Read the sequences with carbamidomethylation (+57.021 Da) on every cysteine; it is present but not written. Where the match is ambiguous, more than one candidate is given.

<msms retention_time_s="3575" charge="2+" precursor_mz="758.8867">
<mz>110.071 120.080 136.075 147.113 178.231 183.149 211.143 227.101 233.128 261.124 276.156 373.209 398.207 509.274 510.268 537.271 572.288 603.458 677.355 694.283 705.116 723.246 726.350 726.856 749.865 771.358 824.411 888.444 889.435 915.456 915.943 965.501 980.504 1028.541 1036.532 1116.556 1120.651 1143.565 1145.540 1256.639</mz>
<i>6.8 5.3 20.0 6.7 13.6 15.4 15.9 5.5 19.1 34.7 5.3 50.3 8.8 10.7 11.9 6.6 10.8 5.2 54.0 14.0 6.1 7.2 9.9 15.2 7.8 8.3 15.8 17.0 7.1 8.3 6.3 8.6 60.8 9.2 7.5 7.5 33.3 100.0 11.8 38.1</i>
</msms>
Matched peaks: immonium H at 110.071; immonium Y at 136.075; y1 at 147.113; int. PI-CO at 183.149; int. PI at 211.143; a2 at 233.128; b2 at 261.124; y2 at 276.156; y3 at 373.209; a4 at 509.274; y4 at 510.268; b4 at 537.271; y9^2 at 572.288; y11^2 at 677.355; y6 at 824.411; y8 at 980.504; y9 at 1143.565; y10 at 1256.639
Match: YPIYGVQWHPEK (99%)
Theoretical neutral mass: 1515.7510 Da; Share of listed intensity explained: 68%; Bond coverage: 9 of 11; Measured neutral mass: 1515.759 Da

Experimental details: The proteins were cleaved with trypsin. Fragmentation was carried out by HCD, with Orbitrap Fusion Lumos as the instrument.